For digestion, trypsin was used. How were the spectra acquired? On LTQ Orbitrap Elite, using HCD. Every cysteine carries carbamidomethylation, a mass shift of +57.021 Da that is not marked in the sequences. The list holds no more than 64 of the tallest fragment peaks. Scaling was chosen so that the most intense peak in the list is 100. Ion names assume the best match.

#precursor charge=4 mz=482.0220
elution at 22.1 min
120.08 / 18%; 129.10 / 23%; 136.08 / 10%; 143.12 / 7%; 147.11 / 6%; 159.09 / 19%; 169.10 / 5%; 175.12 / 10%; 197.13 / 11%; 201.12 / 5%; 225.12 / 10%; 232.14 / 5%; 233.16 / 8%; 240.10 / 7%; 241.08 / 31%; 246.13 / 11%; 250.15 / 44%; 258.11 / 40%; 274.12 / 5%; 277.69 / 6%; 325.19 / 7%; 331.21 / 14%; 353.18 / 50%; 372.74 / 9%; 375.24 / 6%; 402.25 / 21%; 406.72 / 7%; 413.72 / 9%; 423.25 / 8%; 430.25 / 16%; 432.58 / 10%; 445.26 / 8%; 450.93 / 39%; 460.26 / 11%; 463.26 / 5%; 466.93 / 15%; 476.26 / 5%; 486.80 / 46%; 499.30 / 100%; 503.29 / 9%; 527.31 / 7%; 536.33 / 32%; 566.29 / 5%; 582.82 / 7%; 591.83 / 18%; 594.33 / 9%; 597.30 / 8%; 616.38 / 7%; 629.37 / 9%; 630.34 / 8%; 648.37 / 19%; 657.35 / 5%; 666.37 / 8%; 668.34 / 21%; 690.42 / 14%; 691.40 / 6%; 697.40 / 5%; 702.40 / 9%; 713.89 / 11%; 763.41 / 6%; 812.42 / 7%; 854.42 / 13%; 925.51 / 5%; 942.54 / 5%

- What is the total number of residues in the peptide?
  17 amino acid residues.

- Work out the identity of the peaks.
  {"499.30": "y5", "250.15": "y5 2+", "402.25": "y4", "648.37": "b11 2+", "591.83": "b10 2+", "331.21": "y3", "713.89": "b12 2+", "432.58": "b11 3+", "175.12": "y1", "630.34": "y6", "812.42": "b7", "527.31": "b9 2+", "582.82": "b10-H2O 2+", "325.19": "int. PAVG", "406.72": "b7 2+", "763.41": "y14-H2O 2+", "925.51": "b8", "476.26": "b12 3+", "697.40": "b6", "463.26": "b8 2+", "232.14": "y2"}

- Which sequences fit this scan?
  {"RKPSLDDLKELMPAVGR": 0.99}

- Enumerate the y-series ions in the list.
  y1, y2, y3, y4, y5 and y6.

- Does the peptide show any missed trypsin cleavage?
  2 missed, following R1 and K9.

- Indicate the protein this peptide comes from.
  Probable E3 ubiquitin-protein ligase HERC4 (Herc4, Q6PAV2), residues 827 to 843.

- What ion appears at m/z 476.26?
  m/z 476.26, ion b12 3+, the first 12 residues (RKPSLDDLKELM), charge 3+.